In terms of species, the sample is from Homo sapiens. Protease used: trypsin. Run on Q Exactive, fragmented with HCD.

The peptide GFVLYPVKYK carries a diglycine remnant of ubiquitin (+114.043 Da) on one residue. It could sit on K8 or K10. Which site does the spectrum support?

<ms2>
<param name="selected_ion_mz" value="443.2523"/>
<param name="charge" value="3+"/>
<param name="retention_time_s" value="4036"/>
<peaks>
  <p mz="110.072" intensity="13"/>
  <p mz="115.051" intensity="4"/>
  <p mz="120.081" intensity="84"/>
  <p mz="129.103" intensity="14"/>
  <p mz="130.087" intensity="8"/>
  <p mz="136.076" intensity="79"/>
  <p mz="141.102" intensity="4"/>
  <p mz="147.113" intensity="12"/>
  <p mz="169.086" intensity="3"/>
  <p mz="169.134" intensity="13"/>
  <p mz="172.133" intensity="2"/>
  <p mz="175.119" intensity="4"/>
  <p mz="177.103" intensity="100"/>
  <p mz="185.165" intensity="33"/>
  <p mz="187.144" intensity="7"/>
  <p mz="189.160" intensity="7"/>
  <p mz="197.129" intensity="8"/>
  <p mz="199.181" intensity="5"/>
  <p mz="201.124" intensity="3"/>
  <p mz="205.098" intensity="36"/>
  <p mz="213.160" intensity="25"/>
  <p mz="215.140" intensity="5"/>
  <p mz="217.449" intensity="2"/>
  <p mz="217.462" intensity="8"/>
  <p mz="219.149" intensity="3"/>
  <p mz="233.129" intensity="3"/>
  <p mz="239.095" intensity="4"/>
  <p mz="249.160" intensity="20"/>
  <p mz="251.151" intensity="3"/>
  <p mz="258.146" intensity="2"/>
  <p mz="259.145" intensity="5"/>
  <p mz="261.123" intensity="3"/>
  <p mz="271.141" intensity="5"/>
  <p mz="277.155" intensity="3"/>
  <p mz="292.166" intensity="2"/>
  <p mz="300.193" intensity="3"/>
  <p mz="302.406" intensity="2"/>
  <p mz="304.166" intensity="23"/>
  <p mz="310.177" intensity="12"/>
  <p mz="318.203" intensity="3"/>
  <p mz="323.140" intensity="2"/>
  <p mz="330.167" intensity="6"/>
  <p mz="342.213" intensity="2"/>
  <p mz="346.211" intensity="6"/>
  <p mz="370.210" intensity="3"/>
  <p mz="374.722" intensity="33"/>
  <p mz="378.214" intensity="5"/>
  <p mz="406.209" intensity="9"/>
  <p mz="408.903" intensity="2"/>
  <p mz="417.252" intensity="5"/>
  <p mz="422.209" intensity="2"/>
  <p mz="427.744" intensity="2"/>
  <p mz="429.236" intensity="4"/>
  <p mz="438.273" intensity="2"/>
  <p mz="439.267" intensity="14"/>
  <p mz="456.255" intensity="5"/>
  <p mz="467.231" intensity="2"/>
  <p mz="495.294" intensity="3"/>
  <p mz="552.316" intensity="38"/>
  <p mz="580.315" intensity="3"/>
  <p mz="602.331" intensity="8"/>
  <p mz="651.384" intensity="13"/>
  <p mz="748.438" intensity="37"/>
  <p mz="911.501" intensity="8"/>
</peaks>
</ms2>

The assignment to K8 agrees with y1 at 147.113 and y2 at 310.177, while the assignment to K10 does not. The peptide is GFVLYPVK[+114.0429]YK, with the modification on K8.

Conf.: 0.99
Fragment assignments: {"imm. F": 120.081, "y1-H2O": 129.103, "y1-NH3": 130.087, "imm. Y": 136.076, "y1": 147.113, "int. PV-CO": 169.134, "a2": 177.103, "int. VL-CO": 185.165, "int. PV": 197.129, "b2": 205.098, "int. VL": 213.160, "int. YP-CO": 233.129, "int. LY-CO": 249.160, "int. YP": 261.123, "int. LY": 277.155, "y2-H2O": 292.166, "b3": 304.166, "y2": 310.177, "int. VK[+114.0429]": 342.213, "y5^2": 374.722, "int. K[+114.0429]Y-CO": 378.214, "int. K[+114.0429]Y": 406.209, "b4": 417.252, "int. PVK[+114.0429]": 439.267, "y6^2": 456.255, "y3": 552.316, "b5": 580.315, "int. YPVK[+114.0429]": 602.331, "y4": 651.384, "y5": 748.438, "y6": 911.501}